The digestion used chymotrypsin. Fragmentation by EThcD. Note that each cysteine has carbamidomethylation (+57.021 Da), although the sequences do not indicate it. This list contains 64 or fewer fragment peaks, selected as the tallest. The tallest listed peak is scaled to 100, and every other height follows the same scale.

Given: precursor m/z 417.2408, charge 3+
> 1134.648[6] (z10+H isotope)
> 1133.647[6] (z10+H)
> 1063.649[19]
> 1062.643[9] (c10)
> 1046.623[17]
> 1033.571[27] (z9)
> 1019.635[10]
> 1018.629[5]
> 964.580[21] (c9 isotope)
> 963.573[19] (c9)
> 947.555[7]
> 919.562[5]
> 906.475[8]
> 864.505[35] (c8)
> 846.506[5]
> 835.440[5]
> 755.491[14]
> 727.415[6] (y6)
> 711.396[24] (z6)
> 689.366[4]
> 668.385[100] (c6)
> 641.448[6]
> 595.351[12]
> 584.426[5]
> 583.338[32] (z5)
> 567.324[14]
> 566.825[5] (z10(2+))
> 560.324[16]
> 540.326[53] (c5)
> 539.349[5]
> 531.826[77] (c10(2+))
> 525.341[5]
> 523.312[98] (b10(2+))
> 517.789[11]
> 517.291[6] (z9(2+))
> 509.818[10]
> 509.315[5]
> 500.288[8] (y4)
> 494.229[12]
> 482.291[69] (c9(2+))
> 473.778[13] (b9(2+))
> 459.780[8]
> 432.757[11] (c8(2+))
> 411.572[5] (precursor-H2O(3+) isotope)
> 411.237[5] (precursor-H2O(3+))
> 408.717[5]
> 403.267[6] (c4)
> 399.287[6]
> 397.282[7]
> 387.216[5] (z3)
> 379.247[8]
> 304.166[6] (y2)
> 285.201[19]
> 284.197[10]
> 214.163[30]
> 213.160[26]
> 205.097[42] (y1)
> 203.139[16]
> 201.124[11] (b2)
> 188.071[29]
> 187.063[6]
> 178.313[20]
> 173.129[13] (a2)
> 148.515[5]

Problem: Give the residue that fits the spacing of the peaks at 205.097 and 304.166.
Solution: Delta = 99.069; match: valine (V) (residue mass 99.068).

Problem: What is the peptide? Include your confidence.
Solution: {"TVKGHQVPVVW": 0.99}

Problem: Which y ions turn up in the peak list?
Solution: y1, y2, y4 and y6.

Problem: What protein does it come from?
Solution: Inter-alpha-trypsin inhibitor heavy chain H5 (ITIH5, Q86UX2), residues 880 to 890.

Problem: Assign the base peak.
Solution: The identity of the m/z 668.385 peak is c6: the first 6 residues (TVKGHQ), charge 1+.